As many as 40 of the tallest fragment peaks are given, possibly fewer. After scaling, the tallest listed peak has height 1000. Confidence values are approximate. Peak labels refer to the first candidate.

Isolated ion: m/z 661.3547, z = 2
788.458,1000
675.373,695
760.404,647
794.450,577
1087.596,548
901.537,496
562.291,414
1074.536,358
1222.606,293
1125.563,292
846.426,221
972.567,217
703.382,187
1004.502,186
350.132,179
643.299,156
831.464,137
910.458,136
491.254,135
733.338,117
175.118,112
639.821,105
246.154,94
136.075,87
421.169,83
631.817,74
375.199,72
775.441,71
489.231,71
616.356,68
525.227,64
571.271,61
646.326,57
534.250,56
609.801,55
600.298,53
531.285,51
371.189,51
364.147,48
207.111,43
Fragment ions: imm. Y = 136.075, y1 = 175.118, a2 = 207.111, b3 = 350.132, ADAL internal = 371.189, b4 = 421.169, y5 = 491.254, b5 = 534.250, y6 = 562.291, y7 = 675.373, y8 = 788.458, b8 = 831.464, y9 = 901.537, y10 = 972.567, y11 = 1087.596
Candidates, best first:
1. YADALLIASTAGR (prob. 0.99)
Modified residues: none
Monoisotopic mass: 1320.7038 Da
Matched intensity: 51%
Protein match: Sec16 Sec23-binding domain-containing protein (PPAR00522_LOCUS8490, A0A7S0UY62)
Location: 100-112
Observed mass: 1320.695 Da
Order not fixed by the main ion series: Y1-A2, S9-G12

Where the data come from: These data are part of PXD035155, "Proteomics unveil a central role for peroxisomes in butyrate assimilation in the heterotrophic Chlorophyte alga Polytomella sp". The analysed material came from Polytomella sp. SAG 198.80. The sample: strain: SAG 198.80; material: cells; medium: HAP medium with acetate (1 gC/L); time: exponential growth phase. Digest: trypsin. The peptides were measured on Q Exactive HF.